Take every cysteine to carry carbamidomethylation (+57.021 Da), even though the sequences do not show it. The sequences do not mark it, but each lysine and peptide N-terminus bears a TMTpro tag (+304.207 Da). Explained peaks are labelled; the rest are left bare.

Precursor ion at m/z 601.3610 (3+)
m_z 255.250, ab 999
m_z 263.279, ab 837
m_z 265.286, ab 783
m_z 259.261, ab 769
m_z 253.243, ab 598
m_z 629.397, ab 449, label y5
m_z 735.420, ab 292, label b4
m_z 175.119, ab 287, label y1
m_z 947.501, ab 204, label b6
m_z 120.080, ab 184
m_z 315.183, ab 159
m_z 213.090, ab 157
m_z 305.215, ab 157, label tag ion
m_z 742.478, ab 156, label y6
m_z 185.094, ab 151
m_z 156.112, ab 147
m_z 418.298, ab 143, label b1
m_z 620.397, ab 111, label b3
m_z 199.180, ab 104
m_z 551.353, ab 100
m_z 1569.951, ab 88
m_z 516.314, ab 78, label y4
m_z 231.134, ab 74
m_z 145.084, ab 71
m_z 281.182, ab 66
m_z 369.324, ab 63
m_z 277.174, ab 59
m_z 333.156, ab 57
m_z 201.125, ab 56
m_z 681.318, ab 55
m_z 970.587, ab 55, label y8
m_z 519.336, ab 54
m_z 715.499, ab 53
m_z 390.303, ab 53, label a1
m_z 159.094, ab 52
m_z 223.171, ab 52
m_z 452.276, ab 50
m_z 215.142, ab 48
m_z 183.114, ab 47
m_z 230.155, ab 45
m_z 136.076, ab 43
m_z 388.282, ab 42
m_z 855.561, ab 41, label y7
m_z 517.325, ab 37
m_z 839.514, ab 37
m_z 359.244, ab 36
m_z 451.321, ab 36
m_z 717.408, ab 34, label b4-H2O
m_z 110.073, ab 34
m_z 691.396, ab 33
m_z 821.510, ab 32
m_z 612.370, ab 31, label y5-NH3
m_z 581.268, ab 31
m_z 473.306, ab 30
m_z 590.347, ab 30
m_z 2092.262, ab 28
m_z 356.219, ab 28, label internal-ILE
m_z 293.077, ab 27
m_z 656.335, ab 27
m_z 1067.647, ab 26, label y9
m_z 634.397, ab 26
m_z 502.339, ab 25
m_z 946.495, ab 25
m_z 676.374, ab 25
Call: LTTDPDLILEVLR
How sure: 0.99
Modified residues: only the fixed ones; Share of listed intensity explained: 25%; Observed mass: 1801.061 Da; Residues whose order the peaks leave open: E10-L12

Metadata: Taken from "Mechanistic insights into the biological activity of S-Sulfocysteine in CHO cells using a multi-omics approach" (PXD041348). The sample under study is from Cricetulus griseus. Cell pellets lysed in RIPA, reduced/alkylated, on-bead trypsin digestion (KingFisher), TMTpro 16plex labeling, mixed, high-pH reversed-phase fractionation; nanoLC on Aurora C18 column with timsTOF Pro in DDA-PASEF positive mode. Enzyme used for proteolysis: trypsin. Acquisition instrument: timsTOF Pro.